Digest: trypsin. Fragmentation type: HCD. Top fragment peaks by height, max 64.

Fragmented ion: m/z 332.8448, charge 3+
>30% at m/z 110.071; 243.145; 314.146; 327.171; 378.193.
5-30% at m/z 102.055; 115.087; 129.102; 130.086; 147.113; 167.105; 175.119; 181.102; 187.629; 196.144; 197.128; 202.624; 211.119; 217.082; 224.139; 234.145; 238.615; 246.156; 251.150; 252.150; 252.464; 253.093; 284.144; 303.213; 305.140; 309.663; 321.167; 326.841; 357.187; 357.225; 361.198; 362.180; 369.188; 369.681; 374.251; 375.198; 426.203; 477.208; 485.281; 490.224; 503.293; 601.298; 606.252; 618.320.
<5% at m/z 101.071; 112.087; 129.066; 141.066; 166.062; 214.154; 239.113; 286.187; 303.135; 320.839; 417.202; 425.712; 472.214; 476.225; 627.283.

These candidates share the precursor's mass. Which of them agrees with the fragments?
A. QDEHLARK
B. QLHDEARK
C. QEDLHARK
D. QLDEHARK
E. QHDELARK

B, which is QLHDEARK. The number of matched b and y ions is 5 for A, 10 for B, 5 for C, 6 for D and 5 for E.

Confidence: secure
Peak labels:
101.071 a1
102.055 imm. E
110.071 imm. H
112.087 imm. R-NH3
129.102 y1-H2O
130.086 y1-NH3
147.113 y1
181.102 b3-H2O^2
187.629 y3^2
214.154 a2
224.139 b2-H2O
238.615 b4-H2O^2
243.145 y4-H2O^2
251.150 LH internal
252.150 y4^2
252.464 y6^3
253.093 HD internal
286.187 y2-NH3
303.135 b5-H2O^2
303.213 y2
309.663 y5^2
326.841 precursor-H2O^3
327.171 precursor-NH3^3
357.187 EAR internal
357.225 y3-NH3
361.198 b3-H2O
362.180 b3-NH3
369.188 y6-H2O^2
369.681 y6-NH3^2
374.251 y3
378.193 y6^2
417.202 b7-NH3^2
425.712 b7^2
472.214 DEAR internal
476.225 b4-H2O
477.208 b4-NH3
485.281 y4-H2O
503.293 y4
601.298 y5-NH3
606.252 b5-NH3
618.320 y5